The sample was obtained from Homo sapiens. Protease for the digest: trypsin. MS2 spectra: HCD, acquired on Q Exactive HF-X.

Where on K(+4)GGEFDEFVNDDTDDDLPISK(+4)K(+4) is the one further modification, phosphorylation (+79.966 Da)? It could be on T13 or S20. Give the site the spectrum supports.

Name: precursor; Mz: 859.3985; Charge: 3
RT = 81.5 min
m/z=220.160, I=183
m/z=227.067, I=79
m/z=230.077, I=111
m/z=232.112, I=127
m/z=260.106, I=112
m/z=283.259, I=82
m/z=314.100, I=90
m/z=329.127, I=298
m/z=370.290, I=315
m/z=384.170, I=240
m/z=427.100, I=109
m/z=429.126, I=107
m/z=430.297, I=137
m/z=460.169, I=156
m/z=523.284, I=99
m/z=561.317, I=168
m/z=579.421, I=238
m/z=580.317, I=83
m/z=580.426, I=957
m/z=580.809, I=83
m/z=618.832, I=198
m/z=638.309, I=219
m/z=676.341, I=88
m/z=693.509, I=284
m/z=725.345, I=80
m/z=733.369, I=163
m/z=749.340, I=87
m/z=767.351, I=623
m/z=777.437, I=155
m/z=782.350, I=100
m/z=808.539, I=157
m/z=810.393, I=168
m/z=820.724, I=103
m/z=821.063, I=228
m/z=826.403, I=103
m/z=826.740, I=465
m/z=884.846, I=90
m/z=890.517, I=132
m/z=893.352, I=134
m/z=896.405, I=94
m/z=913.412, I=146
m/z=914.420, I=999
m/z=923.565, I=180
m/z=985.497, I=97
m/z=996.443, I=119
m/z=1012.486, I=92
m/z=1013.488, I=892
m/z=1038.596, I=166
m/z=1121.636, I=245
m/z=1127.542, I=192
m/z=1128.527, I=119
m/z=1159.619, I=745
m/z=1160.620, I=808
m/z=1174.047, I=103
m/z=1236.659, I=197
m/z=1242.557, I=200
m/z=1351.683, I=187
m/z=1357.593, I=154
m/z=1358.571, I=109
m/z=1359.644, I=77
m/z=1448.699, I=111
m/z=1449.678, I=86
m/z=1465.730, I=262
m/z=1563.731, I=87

The location is T13: K(+4)GGEFDEFVNDDT(ph)DDDLPISK(+4)K(+4). Checked against y3 at 370.290, y5 at 580.426 and y6 at 693.509: T13 fits, no fit for S20.

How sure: 0.99
Fragment assignments: b8 (914.420), y5 (580.426), b9 (1013.488), b7 (767.351), parent-H3PO4+++ (826.740), y3 (370.290), y6 (693.509), y13-H3PO4 (1465.730), y10-H3PO4 (1121.636), b6 (638.309), b11 (1242.557), y11-H3PO4++ (618.832), y11-H3PO4 (1236.659), b10 (1127.542), y12-H3PO4 (1351.683), internal SK(+4) (220.160), y8 (923.565), y10-H3PO4++ (561.317), y9 (1038.596), y13-H3PO4++ (733.369), y7 (808.539), b12 (1357.593), internal PISK(+4) (430.297), b16-H3PO4++ (893.352), internal ND (230.077), y13++ (782.350), b5 (523.284), a9 (985.497), b8-H2O (896.405), b15++ (884.846), y12-H3PO4++ (676.341), b7-H2O (749.340), y12 (1449.678), y2 (283.259), y12++ (725.345)